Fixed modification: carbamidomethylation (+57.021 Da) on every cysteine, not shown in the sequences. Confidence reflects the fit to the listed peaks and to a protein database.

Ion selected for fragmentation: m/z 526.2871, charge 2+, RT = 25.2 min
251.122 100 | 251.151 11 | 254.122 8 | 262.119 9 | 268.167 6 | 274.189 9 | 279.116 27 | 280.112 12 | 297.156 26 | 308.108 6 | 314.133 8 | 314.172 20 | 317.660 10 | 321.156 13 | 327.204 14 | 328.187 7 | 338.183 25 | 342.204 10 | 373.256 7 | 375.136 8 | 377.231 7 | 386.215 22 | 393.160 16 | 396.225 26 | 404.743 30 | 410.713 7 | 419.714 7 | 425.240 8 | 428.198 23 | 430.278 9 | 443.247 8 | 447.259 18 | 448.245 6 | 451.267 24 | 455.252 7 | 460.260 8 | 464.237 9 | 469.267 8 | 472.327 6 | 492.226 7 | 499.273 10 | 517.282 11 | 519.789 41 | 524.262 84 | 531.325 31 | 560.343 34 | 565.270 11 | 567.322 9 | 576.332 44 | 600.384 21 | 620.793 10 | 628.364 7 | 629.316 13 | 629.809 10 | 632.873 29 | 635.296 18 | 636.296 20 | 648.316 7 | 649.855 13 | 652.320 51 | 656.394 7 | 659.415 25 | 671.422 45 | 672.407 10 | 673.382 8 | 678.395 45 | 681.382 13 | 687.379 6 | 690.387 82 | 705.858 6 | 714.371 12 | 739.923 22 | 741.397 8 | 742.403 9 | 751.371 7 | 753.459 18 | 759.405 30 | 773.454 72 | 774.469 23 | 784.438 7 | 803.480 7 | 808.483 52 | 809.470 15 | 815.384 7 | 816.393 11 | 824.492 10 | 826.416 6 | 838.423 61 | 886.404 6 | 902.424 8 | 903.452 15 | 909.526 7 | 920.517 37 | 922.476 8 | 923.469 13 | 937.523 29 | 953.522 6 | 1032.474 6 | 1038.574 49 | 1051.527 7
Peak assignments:
ion	m/z
a(2)	251.12
b(2)	279.12
b(3)	393.16
y(4)	447.26
a(4)	464.24
b(4)	492.23
precursor-H2O(2+)	517.28
y(5)	560.34
y(6)	659.42
y(7)	773.45
y(8)	920.52
First choice: MFNVINVSK
Confidence: 90%
Close rivals: -
Modified residues: none
Molecular formula: C47H78N12O13S
Calculated mass: 1050.5532 Da
Share of listed intensity explained: 19%
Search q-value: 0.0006
From protein: Probable ATP-binding protein YbiT (MXAN_4586, Q1D3L9)
Location: 1-9
Neutral mass: 1050.560 Da
Probably co-isolated: VVDLLTEHAQVVVR (3+, m/z 526.64): y(2) 274.19, b(3) 314.17, y(3) 373.26, y(4) 472.33, y(5) 600.38, y(6) 671.42, y(7) 808.48, y(8) 937.52, y(9) 1038.57

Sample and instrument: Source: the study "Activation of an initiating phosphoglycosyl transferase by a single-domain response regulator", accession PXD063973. Taxonomy: Myxococcus xanthus DK 1622. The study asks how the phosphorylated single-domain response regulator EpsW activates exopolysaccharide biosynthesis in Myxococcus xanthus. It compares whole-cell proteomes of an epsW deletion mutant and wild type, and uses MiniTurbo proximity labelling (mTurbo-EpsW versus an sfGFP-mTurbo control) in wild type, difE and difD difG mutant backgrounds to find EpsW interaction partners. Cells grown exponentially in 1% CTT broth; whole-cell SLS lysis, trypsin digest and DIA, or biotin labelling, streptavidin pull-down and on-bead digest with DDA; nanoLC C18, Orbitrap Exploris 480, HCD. Experimental condition: strain: DK1622 background; material: cells. Protease used: trypsin. Instrument used: Orbitrap Exploris 480. Fragmentation used: HCD.